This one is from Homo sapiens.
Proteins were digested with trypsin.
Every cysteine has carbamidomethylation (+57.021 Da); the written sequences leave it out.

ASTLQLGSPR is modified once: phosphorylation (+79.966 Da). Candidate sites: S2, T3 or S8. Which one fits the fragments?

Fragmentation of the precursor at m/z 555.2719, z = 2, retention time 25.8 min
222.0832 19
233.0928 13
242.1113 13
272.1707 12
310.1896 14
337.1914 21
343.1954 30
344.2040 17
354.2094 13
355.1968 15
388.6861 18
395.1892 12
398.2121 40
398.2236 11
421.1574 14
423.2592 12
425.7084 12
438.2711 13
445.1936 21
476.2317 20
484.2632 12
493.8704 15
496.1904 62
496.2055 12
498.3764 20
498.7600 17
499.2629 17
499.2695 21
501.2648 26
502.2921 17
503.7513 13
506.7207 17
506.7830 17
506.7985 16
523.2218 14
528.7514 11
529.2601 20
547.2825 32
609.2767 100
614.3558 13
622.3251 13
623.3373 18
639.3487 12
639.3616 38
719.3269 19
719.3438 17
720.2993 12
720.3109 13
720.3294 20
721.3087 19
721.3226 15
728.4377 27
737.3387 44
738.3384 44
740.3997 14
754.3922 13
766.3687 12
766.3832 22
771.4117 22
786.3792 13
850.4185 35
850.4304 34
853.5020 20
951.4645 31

Judged by y4 at 496.1904, y5 at 609.2767 and y6 at 737.3387, the fit is to S8 and not to T3. y4 at 496.1904, y5 at 609.2767 and y6 at 737.3387 will fit S8 but will not fit S2. The modification resides on S8; written in full, ASTLQLGS[Phospho]PR.

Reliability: 0.99
Fragment ions: 242.11 = b3-H2O; 272.17 = y2; 343.20 = internal-TLQ; 355.20 = b4-H2O; 398.21 = y4-H3PO4; 421.16 = y3-H2O; 425.71 = y7 2+; 476.23 = y8 2+; 496.19 = y4; 501.26 = b5; 609.28 = y5; 614.36 = b6; 639.36 = y6-H3PO4; 719.33 = y6-H2O; 720.31 = y6-NH3; 737.34 = y6; 740.40 = b8-H3PO4; 850.42 = y7; 853.50 = y8-H3PO4; 951.46 = y8